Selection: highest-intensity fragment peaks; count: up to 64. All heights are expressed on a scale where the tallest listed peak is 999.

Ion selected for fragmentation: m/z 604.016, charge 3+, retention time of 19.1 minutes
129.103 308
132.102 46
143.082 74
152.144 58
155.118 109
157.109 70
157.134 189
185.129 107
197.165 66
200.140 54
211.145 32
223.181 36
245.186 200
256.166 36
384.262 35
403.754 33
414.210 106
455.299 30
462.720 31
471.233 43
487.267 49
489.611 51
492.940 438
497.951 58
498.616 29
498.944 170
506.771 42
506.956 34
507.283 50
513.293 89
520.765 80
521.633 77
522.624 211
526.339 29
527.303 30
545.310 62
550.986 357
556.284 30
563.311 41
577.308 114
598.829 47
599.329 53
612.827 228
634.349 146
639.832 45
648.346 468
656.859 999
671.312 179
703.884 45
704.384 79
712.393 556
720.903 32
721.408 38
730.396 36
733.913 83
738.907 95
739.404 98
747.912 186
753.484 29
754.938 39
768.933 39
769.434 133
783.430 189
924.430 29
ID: RQEAADRNVIAAKAALL [secure]
Calculated monoisotopic mass: 1809.0221 Da
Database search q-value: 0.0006
Protein match: OmpA-like domain-containing protein (NITMOv2_2507, A0A0K2GD97)
Position in protein: 250-266
Taxon: Nitrospira moscoviensis
Neutral mass: 1809.026 Da
Assignments: 132.102 = y1, 245.186 = y2, 256.166 = internal IAA, 384.262 = internal IAAK, 414.210 = b3, 462.720 = b8-NH3(2+), 471.233 = b8(2+), 520.765 = b9(2+), 556.284 = b5, 577.308 = b10(2+), 612.827 = b11(2+), 639.832 = b12-NH3(2+), 648.346 = b12(2+), 671.312 = b6, 703.884 = b13-NH3(2+), 712.393 = b13(2+), 738.907 = b14-H2O(2+), 739.404 = b14-NH3(2+), 747.912 = b14(2+), 753.484 = y8-NH3, 783.430 = b15(2+), 924.430 = b8-NH3

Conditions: This one is from Nitrospira moscoviensis. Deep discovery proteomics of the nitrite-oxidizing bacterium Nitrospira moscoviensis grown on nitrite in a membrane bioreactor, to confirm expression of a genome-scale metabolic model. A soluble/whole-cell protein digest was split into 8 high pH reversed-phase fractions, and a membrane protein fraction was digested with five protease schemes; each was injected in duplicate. Sample details: strain: M-1; genome: NZ_CP011801.1; material: cells; medium: NOB mineral salts medium with nitrite; setting: membrane bioreactor, steady state; extract: membrane protein fraction (DDM solubilised). The proteins underwent chymotrypsin digestion. What were the spectra measured on? Q Exactive.